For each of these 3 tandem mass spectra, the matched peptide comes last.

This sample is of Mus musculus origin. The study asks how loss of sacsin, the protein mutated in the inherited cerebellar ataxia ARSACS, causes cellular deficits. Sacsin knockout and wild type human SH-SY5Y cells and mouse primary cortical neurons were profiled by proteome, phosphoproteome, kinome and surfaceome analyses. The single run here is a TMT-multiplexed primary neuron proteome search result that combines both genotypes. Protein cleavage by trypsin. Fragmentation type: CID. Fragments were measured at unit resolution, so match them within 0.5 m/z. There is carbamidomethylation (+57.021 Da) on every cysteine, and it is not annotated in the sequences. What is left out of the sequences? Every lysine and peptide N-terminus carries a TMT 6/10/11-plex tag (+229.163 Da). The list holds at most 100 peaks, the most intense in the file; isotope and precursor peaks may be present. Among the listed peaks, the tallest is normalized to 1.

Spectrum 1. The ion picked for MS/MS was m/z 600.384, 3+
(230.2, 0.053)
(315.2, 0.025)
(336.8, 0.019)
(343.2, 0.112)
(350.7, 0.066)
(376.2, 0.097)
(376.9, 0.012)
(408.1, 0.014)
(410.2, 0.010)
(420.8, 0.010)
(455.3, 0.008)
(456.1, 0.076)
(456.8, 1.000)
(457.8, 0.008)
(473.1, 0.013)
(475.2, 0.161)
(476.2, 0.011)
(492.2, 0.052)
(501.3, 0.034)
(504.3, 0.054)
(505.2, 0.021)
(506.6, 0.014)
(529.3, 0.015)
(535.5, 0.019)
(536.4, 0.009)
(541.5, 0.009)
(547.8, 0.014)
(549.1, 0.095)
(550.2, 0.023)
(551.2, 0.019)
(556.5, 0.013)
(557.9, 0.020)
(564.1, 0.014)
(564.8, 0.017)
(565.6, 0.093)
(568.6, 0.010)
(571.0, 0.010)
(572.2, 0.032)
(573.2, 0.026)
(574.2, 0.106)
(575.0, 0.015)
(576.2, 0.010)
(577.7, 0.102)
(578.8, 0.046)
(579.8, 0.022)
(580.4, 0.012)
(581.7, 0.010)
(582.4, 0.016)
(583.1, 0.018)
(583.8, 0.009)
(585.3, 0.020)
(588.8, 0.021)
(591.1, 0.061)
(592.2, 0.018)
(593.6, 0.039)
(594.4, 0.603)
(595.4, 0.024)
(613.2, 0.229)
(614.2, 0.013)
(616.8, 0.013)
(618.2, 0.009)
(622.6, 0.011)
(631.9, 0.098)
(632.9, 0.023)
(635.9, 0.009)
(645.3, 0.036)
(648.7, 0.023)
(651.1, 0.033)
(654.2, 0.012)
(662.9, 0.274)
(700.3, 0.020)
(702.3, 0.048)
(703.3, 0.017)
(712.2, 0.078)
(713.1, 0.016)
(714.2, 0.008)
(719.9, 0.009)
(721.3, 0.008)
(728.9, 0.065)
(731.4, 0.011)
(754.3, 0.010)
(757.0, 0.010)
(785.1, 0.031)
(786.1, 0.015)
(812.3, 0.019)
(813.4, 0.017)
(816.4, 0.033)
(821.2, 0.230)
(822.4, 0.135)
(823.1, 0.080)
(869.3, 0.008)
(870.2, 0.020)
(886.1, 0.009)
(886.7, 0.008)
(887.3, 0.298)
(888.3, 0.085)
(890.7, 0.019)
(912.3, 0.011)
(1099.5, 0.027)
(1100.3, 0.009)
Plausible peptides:
  IKPDANGAVVK: 0.99
Explained peaks: 315.2 a1 | 343.2 b1 | 350.7 b2++ | 376.2 y1 | 456.8 b4++ | 475.2 y2 | 476.2 y2 13C | 492.2 b5++ | 549.1 b6++ | 574.2 y3 | 575.0 y3 13C | 577.7 b7++ | 594.4 p-H2O+++ | 613.2 b8++ | 645.3 y4 | 662.9 b9++ | 700.3 b2 | 702.3 y5 | 703.3 y5 13C | 728.9 y10++ | 816.4 y6 | 887.3 y7 | 888.3 y7 13C | 1099.5 y9

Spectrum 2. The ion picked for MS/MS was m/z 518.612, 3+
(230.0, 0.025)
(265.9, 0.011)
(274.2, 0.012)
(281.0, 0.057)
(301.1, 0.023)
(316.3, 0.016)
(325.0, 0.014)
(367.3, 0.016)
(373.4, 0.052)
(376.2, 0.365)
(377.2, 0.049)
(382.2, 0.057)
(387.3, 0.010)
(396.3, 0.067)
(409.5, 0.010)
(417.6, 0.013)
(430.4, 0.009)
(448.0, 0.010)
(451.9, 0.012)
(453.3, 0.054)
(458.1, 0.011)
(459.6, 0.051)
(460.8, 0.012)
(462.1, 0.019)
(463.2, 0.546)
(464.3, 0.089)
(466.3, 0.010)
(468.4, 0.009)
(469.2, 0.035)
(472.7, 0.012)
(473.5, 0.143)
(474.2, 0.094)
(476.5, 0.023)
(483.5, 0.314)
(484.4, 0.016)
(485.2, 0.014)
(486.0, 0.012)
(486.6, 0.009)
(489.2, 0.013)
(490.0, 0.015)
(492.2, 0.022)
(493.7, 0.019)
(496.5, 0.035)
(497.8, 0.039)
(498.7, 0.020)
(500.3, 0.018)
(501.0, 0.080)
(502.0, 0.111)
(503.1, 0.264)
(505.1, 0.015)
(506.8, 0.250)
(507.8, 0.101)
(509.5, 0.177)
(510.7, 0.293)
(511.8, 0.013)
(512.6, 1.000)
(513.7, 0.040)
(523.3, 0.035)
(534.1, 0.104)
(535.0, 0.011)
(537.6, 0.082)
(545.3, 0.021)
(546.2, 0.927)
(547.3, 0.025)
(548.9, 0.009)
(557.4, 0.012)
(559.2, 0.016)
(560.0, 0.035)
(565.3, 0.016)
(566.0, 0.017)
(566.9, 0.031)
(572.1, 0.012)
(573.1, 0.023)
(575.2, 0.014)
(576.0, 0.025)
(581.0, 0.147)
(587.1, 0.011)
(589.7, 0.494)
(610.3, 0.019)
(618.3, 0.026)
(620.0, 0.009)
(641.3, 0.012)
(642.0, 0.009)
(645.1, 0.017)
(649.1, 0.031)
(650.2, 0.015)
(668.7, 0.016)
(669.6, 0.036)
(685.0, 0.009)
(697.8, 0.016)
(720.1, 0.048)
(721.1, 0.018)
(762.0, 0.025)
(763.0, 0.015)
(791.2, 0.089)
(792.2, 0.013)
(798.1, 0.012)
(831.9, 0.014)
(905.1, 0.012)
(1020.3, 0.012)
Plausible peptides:
  DLDFANDASK: 0.99
Explained peaks: 376.2 y1 | 377.2 y1 13C | 382.2 y5++ | 396.3 b5++ | 453.3 b6++ | 463.2 y2 | 464.3 y2 13C | 502.0 b7-H2O++ or b7-NH3++ | 510.7 b7++ | 512.6 p-H2O+++ | 534.1 y3 | 535.0 y3 13C | 537.6 b8-H2O++ or b8-NH3++ | 546.2 b8++ | 573.1 b3 | 581.0 b9-H2O++ or b9-NH3++ | 589.7 b9++ | 649.1 y4 | 650.2 y4 13C | 720.1 b4 | 721.1 b4 13C | 791.2 b5 | 792.2 b5 13C

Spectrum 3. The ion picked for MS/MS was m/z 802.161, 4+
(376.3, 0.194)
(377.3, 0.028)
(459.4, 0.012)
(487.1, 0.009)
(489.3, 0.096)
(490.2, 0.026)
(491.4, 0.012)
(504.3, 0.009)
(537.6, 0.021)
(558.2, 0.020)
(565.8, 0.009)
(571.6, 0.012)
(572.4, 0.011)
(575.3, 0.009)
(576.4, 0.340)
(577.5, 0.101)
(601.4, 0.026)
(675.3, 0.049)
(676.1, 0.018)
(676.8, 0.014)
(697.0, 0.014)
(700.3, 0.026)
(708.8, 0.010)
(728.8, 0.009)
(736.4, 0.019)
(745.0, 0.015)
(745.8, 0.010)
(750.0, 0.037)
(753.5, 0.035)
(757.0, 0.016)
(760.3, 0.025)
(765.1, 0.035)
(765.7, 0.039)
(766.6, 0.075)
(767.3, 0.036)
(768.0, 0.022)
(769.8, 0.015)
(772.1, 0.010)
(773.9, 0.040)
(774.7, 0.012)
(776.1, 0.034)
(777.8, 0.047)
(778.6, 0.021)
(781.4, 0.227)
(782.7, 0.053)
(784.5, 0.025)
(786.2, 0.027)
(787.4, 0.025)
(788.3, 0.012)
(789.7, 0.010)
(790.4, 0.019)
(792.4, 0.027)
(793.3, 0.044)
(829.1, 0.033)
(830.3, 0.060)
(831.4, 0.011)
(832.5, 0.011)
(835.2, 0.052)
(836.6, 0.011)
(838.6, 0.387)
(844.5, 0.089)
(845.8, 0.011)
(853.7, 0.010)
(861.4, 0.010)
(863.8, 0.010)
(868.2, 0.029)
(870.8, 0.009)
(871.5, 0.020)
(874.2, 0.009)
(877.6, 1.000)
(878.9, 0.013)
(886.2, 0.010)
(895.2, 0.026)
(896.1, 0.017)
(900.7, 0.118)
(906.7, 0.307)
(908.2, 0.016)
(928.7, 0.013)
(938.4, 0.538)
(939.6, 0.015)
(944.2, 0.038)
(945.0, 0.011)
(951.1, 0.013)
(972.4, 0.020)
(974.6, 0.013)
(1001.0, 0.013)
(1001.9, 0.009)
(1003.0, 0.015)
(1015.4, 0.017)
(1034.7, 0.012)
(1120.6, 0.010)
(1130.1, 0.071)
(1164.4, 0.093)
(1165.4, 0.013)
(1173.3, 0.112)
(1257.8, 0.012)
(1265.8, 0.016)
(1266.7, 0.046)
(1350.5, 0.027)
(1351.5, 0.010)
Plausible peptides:
  AEDSGAEQLASEIEPSREESWVSIK: 0.90
Explained peaks: 376.3 y1 | 377.3 y1 13C | 489.3 y2 | 490.2 y2 13C | 558.2 y3-H2O | 576.4 y3 | 577.5 y3 13C | 675.3 y4 | 700.3 b12-H2O++ | 760.3 b6 | 765.7 b13++ | 773.9 y11++ | 838.6 y12++ | 844.5 y5-NH3 | 895.2 y13++ | 1164.4 b20-H2O++ or b20-NH3++ | 1173.3 b20++